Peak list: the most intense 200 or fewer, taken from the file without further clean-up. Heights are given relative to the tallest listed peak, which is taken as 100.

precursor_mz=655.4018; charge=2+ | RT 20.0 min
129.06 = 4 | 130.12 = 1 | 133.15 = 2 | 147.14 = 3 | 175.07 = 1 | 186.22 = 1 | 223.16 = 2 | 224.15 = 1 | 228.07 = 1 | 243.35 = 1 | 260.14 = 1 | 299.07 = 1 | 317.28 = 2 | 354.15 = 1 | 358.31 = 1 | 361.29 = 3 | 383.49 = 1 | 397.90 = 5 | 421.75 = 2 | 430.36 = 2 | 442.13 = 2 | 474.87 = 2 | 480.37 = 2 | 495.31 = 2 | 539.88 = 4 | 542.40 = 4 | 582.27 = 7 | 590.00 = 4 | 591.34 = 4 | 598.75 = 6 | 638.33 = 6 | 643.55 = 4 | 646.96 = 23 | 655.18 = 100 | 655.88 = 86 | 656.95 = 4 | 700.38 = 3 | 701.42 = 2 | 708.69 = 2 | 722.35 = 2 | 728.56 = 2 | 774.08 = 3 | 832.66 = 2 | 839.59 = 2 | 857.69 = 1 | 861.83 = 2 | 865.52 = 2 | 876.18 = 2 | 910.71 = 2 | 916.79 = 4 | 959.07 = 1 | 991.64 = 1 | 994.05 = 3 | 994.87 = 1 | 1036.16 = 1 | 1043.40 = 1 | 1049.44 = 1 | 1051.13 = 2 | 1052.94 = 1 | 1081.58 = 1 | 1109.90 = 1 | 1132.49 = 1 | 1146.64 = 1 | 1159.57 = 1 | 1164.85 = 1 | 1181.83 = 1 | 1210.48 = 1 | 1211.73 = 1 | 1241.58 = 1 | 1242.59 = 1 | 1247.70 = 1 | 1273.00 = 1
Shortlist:
- QRILAPGKEGIK: likely
- QIRLAPGKEGIK: long shot
Observed mass: 1308.789 Da
Marked peaks for the first candidate:
147.14,y1
260.14,y2
317.28,y3
728.56,y7
1181.83,y11
591.34,y11++
582.27,b5
129.06,y1-H2O
299.07,y3-H2O
1146.64,b11-NH3

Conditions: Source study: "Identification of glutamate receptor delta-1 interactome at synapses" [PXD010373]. The sample was sourced from Mus musculus. Sample details: strain: Swiss; material: brain synaptic membrane fraction; time: postnatal day 15; extract: immunoprecipitation, on-bead tryptic digest. Digestion: trypsin. Spectra were recorded on Orbitrap Fusion Lumos using HCD fragmentation. Fragments were measured at unit resolution, so match them within 0.5 m/z.